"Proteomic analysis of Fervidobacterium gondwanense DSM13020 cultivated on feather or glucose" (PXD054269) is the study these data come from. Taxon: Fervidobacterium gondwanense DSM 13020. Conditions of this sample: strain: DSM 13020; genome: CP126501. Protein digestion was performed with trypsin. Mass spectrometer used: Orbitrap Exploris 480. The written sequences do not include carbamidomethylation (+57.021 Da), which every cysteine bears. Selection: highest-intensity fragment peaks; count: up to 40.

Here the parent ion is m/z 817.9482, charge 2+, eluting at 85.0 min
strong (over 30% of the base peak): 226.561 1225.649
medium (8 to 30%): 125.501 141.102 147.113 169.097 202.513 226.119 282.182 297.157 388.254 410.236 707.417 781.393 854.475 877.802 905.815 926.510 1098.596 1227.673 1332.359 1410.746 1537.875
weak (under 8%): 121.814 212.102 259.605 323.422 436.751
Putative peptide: GAPAIGATAAFGYVLGAK
Chance of being right: 0.90
Lower-ranked matches: nothing close
Modified residues: none | Monoisotopic mass: 1633.8828 Da | Precursor error: -0.6 ppm | Backbone bonds with an ion: 7 of 17 | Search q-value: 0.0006 | Species: Fervidobacterium gondwanense | Precursor neutral mass: 1633.882 Da
Marked peaks:
* 147.113 = y1
* 226.119 = b3
* 282.182 = PAI internal
* 297.157 = b4
* 388.254 = y4
* 410.236 = b5
* 707.417 = y7
* 854.475 = y8
* 1225.649 = y13